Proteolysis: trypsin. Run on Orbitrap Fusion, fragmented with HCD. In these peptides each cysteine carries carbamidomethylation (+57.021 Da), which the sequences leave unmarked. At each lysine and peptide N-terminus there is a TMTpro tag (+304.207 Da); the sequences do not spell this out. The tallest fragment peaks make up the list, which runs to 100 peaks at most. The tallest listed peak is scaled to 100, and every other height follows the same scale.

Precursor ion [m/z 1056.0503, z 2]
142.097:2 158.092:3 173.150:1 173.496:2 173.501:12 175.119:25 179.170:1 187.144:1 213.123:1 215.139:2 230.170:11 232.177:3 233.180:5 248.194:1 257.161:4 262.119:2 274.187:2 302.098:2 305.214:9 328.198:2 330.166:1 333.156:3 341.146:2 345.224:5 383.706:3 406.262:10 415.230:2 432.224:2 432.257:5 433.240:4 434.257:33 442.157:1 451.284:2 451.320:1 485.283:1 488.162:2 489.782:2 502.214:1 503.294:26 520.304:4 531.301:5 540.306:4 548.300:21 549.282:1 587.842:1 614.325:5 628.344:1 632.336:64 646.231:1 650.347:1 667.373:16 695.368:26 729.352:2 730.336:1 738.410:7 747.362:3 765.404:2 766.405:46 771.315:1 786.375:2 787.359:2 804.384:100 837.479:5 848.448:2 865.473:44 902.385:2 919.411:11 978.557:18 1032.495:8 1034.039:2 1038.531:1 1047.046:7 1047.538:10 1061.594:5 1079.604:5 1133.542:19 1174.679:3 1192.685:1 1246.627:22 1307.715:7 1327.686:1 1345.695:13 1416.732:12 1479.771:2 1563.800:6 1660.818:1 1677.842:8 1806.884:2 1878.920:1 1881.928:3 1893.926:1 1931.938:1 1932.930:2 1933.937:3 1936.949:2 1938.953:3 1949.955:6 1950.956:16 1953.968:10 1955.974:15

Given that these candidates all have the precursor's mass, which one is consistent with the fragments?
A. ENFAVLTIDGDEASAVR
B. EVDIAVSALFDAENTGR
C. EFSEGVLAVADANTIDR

A.

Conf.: 0.99
Ions assigned:
804.38  y8
632.34  y6
766.41  b4
865.47  b5
434.26  b1
503.29  y5
695.37  b3
175.12  y1
1246.63  y12
548.30  b2
1133.54  y11
978.56  b6
667.37  a3
1345.70  y13
1416.73  y14
919.41  y9
406.26  a1
1047.54  parent-NH3 2+
305.21  intact tag
1032.50  y10
1677.84  y16
738.41  a4
1307.72  b9
1047.05  parent-H2O 2+
1563.80  y15
837.48  a5
1079.60  b7
614.33  y6-H2O
1061.59  b7-H2O
345.22  y3
432.26  y4
257.16  y2-NH3
520.30  a2
158.09  y1-NH3
333.16  int. NFA
1174.68  b8-H2O
747.36  y7
415.23  y4-NH3
274.19  y2
328.20  y3-NH3
1479.77  b11
262.12  int. NF
848.45  b5-NH3
786.38  y8-H2O
902.39  y9-NH3
432.22  int. NFAV
729.35  y7-H2O
215.14  int. LT
787.36  y8-NH3
302.10  int. GDE
485.28  y5-H2O
330.17  int. TID
1327.69  y13-H2O
730.34  y7-NH3
1660.82  y16-NH3
187.14  int. LT-CO
1192.69  b8